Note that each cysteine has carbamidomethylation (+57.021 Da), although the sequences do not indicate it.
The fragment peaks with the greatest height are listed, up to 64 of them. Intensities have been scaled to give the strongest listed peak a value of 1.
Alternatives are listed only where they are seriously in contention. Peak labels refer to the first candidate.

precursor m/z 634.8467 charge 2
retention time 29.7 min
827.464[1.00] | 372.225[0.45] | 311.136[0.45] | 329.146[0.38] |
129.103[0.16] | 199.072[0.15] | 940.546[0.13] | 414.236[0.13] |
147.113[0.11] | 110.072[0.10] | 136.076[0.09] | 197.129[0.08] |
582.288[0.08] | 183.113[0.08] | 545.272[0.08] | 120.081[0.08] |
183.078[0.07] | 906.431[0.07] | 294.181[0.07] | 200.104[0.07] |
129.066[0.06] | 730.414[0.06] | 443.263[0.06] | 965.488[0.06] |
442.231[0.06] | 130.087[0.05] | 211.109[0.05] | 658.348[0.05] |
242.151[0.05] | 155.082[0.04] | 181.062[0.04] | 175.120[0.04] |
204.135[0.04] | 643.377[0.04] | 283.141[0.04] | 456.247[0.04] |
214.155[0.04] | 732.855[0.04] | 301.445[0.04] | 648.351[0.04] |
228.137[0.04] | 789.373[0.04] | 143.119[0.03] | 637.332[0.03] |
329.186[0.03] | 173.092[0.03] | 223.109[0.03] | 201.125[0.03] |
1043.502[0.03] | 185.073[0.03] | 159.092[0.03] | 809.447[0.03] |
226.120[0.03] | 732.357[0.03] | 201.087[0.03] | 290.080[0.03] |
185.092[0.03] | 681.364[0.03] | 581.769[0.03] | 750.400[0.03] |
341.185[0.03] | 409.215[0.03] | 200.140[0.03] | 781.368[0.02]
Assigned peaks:
m/z 147.113: y1 +K
m/z 372.225: y4 +PGA
m/z 443.263: y5 +A
m/z 643.377: y7 +SL
m/z 730.414: y8 +S
m/z 827.464: y9 +P
m/z 414.236: y9++
m/z 940.546: y10 +L
m/z 201.087: b2 +EA
m/z 329.146: b3 +Q
m/z 442.231: b4 +L
m/z 129.103: y1-H2O
m/z 130.087: y1-NH3
m/z 200.140: y2-H2O
m/z 201.125: y2-NH3
m/z 809.447: y9-H2O
m/z 183.078: b2-H2O
m/z 311.136: b3-H2O
m/z 173.092: a2
m/z 129.066: GA internal
m/z 155.082: PG internal
m/z 185.092: PS internal
m/z 200.104: AQ internal
m/z 214.155: QL-CO internal
m/z 226.120: APG internal
m/z 242.151: QL internal
m/z 456.247: PSSLA internal
Putative IDs: {"EAQLPSSLAPGAK": 0.99}
PTMs: none | Chemical formula: C55H93N15O19 | Error: +1.3 ppm | Bond coverage: 8 of 12 | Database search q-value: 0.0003 | Protein match: Dolichyl-diphosphooligosaccharide--protein glycosyltransferase subunit 1 (rpn1, Q8AYB9) | Residues: 105-117 | Taxon: Danio rerio

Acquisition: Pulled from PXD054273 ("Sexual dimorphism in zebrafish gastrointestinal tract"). The specimen is from Danio rerio. Experimental condition: material: gastrointestinal tract. The peptides result from digestion with trypsin. Instrument: Q Exactive HF; fragmentation: HCD.